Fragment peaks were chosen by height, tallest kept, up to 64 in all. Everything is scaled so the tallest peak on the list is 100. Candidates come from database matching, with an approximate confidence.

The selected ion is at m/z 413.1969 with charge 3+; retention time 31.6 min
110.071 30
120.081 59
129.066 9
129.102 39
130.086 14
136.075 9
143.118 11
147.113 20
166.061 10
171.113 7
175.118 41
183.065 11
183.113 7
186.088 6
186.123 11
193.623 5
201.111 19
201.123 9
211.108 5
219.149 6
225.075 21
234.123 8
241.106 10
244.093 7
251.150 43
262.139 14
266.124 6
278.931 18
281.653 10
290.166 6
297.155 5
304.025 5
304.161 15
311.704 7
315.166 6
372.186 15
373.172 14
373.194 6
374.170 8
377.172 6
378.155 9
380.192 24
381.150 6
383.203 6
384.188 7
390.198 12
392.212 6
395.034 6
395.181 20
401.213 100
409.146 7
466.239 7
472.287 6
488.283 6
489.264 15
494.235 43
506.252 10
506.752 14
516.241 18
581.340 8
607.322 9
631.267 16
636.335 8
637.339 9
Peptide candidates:
1. LHENIDDPER (90%)
2. IHENIDDPER (10%)
PTMs: none; Molecular formula: C51H80N16O20; Error: -3.7 ppm; Share of listed intensity explained: 41%; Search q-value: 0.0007; Neutral mass: 1236.569 Da
Fragment ions under the best match: 175.118 -> y1+; 304.161 -> y2+; 401.213 -> y3+; 201.111 -> y3++; 516.241 -> y4+; 631.267 -> y5+; 251.150 -> b2+; 380.192 -> b3+; 494.235 -> b4+; 607.322 -> b5+; 383.203 -> y3-H2O+; 384.188 -> y3-NH3+; 466.239 -> a4+; 381.150 -> int HEN; 110.071 -> H immonium

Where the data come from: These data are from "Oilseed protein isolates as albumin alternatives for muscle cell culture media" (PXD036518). Experimental condition: organism: Brassica napus; material: rapeseed protein isolate; extract: alkaline extraction, acid precipitation, soluble at pH 7.2, ultrafiltration 3 kDa. The digesting enzyme was trypsin. Setup: Orbitrap Exploris 480, HCD.